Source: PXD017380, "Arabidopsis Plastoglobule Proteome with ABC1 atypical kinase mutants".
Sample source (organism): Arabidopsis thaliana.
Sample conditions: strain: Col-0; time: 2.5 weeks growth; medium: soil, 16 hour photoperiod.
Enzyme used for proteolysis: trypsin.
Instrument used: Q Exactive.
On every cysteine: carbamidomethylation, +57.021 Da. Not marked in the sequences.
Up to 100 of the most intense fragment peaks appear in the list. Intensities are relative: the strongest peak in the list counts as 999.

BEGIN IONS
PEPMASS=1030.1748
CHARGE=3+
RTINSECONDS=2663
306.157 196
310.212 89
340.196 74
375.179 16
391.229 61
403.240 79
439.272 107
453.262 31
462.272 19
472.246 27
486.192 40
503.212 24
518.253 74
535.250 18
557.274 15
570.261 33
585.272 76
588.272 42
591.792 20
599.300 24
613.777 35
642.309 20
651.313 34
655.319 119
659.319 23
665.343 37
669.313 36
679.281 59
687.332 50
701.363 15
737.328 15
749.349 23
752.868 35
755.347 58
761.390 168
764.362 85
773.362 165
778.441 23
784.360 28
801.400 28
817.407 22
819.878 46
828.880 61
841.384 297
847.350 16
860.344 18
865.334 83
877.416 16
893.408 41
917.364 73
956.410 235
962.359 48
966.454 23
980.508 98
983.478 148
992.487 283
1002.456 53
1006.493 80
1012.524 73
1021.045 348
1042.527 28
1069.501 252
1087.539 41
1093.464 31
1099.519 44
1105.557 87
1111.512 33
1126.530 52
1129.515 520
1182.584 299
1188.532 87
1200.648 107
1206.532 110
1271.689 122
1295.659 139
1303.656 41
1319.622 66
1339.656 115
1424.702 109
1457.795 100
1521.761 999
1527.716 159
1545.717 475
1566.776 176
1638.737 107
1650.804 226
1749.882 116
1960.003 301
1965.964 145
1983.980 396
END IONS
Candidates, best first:
1) YAAISQDSGLVPIVEPEILLDGEHDIDR with an aluminium ion in place of three protons (+23.958 Da) (unlocalised) | 90%
Neutral mass: 3087.503 Da
Marked peaks:
* 1521.761 = y13+
* 1129.515 = b11+
* 1021.045 = y18-H2O++
* 1960.003 = y17+
* 1182.584 = y10+
* 841.384 = y7+
* 1069.501 = y9+
* 956.410 = y8+
* 1650.804 = y14+
* 761.390 = y13++
* 1295.659 = y11+
* 655.319 = y5+
* 1749.882 = y15+
* 1339.656 = b13+
* 1424.702 = y12+
* 980.508 = y17++
* 310.212 = int. LVP
* 518.253 = y4+
* 917.364 = b9+
* 752.868 = y13-NH3++
* 1111.512 = b11-H2O+
* 784.360 = y6+
* 591.792 = y10++
* 535.250 = y9++
* 860.344 = b8+